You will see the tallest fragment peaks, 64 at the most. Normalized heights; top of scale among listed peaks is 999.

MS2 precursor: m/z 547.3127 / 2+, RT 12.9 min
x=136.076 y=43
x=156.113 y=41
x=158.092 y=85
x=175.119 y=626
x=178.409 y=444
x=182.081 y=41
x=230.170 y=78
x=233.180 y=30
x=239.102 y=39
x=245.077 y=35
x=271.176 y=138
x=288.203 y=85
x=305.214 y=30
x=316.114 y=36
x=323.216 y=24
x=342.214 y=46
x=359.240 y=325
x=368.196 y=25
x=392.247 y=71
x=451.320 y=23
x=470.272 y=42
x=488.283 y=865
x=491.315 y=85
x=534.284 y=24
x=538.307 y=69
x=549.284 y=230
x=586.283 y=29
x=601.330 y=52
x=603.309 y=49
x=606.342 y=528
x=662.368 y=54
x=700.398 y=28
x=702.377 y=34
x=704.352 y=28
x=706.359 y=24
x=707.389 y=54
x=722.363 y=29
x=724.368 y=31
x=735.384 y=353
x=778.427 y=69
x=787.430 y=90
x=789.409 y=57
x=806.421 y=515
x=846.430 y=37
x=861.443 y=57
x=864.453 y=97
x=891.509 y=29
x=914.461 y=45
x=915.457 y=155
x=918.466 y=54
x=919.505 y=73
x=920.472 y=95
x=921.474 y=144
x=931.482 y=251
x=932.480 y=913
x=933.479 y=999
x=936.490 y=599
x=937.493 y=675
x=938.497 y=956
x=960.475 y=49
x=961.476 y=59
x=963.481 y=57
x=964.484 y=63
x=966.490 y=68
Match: [TMTpro]-SVDEALR
Reliability: 0.99
Modified residues: a TMTpro tag on the N-terminus
Elemental formula: C40[13C]7H81N11[15N]2O16
Monoisotopic mass: 1092.6100 Da
Precursor error: +0.8 ppm
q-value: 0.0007
Labelled peaks:
x=136.076 y=43 <?>
x=156.113 y=41 <?>
x=158.092 y=85 <y1-17>
x=175.119 y=626 <y1>
x=178.409 y=444 <?>
x=182.081 y=41 <?>
x=230.170 y=78 <?>
x=233.180 y=30 <?>
x=239.102 y=39 <?>
x=245.077 y=35 <?>
x=271.176 y=138 <y2-17>
x=288.203 y=85 <y2>
x=305.214 y=30 <whole tag>
x=316.114 y=36 <int DEA>
x=323.216 y=24 <?>
x=342.214 y=46 <y3-17>
x=359.240 y=325 <y3>
x=368.196 y=25 <?>
x=392.247 y=71 <b1>
x=451.320 y=23 <?>
x=470.272 y=42 <y4-18>
x=488.283 y=865 <y4>
x=491.315 y=85 <b2>
x=534.284 y=24 <?>
x=538.307 y=69 <precursor-18(2+)>
x=549.284 y=230 <?>
x=586.283 y=29 <y5-17>
x=601.330 y=52 <?>
x=603.309 y=49 <y5>
x=606.342 y=528 <b3>
x=662.368 y=54 <?>
x=700.398 y=28 <?>
x=702.377 y=34 <y6>
x=704.352 y=28 <?>
x=706.359 y=24 <?>
x=707.389 y=54 <a4>
x=722.363 y=29 <?>
x=724.368 y=31 <?>
x=735.384 y=353 <b4>
x=778.427 y=69 <a5>
x=787.430 y=90 <?>
x=789.409 y=57 <?>
x=806.421 y=515 <b5>
x=846.430 y=37 <?>
x=861.443 y=57 <?>
x=864.453 y=97 <?>
x=891.509 y=29 <a6>
x=914.461 y=45 <?>
x=915.457 y=155 <?>
x=918.466 y=54 <?>
x=919.505 y=73 <b6>
x=920.472 y=95 <?>
x=921.474 y=144 <?>
x=931.482 y=251 <?>
x=932.480 y=913 <?>
x=933.479 y=999 <?>
x=936.490 y=599 <?>
x=937.493 y=675 <?>
x=938.497 y=956 <?>
x=960.475 y=49 <?>
x=961.476 y=59 <?>
x=963.481 y=57 <?>
x=964.484 y=63 <?>
x=966.490 y=68 <?>

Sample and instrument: The biological material was derived from Homo sapiens. Recorded for this sample: strain: HCT116; material: cell lysate; extract: soluble fraction after 48-58 °C heat gradient; multiplexed treatments: water control, O-acetyl-ADP-ribose, ADP-ribose, nicotinamide, NAD, AMP (1 mM each). The digest was prepared with trypsin. Fragmentation: HCD; instrument: Orbitrap Fusion Lumos.